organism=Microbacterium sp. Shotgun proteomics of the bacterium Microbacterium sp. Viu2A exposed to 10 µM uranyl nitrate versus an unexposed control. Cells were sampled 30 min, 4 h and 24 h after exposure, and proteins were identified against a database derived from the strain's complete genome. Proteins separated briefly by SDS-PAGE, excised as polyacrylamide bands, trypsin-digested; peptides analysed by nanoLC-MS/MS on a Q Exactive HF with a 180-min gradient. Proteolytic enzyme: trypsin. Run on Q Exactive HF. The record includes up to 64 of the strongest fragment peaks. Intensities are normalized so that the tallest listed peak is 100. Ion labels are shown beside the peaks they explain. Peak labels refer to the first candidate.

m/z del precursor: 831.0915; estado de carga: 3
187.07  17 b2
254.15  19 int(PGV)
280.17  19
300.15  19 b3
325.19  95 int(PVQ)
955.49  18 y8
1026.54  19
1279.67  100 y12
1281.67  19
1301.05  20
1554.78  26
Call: EGIAEPVQIGSMPGVAQHSLDSLR (confidence 0.90)
Modified residues: none
Formula: C106H175N31O36S
Calculated monoisotopic mass: 2490.2537 Da
Bonds covered: 4 of 23